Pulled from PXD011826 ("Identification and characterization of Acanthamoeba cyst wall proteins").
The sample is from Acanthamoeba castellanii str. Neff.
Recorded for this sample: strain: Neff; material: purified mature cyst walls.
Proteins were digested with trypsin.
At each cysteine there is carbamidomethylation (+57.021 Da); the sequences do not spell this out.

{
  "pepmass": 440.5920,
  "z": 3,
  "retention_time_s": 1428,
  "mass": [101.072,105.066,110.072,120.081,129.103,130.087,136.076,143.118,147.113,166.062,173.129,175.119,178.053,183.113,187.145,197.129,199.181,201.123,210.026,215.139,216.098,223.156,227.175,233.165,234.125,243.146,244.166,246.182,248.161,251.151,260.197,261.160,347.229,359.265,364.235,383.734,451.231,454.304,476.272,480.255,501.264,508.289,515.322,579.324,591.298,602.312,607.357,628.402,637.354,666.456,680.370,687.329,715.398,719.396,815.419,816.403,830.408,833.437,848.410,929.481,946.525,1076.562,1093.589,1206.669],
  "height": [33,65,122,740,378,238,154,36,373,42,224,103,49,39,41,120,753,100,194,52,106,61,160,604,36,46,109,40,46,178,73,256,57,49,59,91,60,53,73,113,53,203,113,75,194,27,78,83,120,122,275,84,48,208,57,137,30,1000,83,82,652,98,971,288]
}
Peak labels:
147.11 y1
246.18 y2
347.23 y3
476.27 y4
591.30 y5
719.40 y6
833.44 y7
946.53 y8
1093.59 y9
1206.67 y10
227.18 b2
129.10 y1-H2O
130.09 y1-NH3
815.42 y7-H2O
816.40 y7-NH3
1076.56 y9-NH3
199.18 a2
173.13 int(TV-CO)
183.11 int(TV-H2O)
201.12 int(TV)
233.17 int(IF-CO)
243.15 int(NK)
261.16 int(IF)
120.08 Imm-F
Sequence: IIFLNKDETVK 99%
Mods: none | Elemental formula: C61H102N14O18 | Theoretical neutral mass: 1318.7497 Da | Precursor error: +3.4 ppm | Matched intensity: 69% | Backbone bonds with an ion: 10 of 10 | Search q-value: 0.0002 | From protein: CBS domain containing protein (ACA1_088950, L8GVN6) | Residues: 37-47 | Organism: Acanthamoeba castellanii | Precursor neutral mass: 1318.754 Da | Stretches of unproven order: none